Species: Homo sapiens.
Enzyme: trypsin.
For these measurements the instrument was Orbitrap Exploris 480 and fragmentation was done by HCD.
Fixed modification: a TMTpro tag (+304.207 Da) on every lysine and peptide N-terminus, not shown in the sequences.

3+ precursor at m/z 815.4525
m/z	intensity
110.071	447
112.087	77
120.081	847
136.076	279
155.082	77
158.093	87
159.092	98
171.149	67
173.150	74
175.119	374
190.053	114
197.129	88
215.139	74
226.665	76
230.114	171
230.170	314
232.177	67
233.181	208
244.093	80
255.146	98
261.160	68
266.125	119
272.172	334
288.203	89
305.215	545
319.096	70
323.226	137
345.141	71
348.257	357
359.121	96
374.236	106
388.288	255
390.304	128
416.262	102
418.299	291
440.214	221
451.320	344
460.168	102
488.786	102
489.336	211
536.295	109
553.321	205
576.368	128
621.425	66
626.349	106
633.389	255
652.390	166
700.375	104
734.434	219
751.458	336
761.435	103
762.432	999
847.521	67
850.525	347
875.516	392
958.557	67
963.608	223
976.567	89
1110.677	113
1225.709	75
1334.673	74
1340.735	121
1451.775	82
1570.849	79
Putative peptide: LASGEITQDDFLVVVHQIR
Estimated probability: 99%
Modifications: only the fixed ones
Molecular formula: C103[13C]7H179N27[15N]2O33
Precursor mass error: -1.6 ppm
Backbone bonds with an ion: 18 of 18
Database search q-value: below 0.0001
Protein match: Pre-mRNA cleavage complex 2 protein Pcf11 (PCF11, O94913)
Neutral mass: 2443.336 Da
Peak identities: {"110.07": "immonium H", "112.09": "immonium R-NH3", "120.08": "immonium F", "158.09": "y1-NH3+", "175.12": "y1+", "197.13": "internal IT-H2O", "215.14": "internal IT", "230.11": "internal TQ", "244.09": "internal QD", "261.16": "internal FL", "266.13": "internal HQ", "288.20": "y2+", "305.22": "cleaved tag", "345.14": "internal TQD", "359.12": "internal QDD", "390.30": "a1+", "416.26": "y3+", "418.30": "b1+", "460.17": "internal TQDD", "489.34": "b2+", "536.30": "y4-NH3+", "553.32": "y4+", "576.37": "b3+", "633.39": "b4+", "652.39": "y5+", "734.43": "y6-NH3+", "751.46": "y6+", "762.43": "b5+", "847.52": "a6+", "850.53": "y7+", "875.52": "b6+", "958.56": "b7-H2O+", "963.61": "y8+", "976.57": "b7+", "1110.68": "y9+", "1225.71": "y10+", "1334.67": "b10+", "1340.74": "y11+", "1451.78": "y12-NH3+"}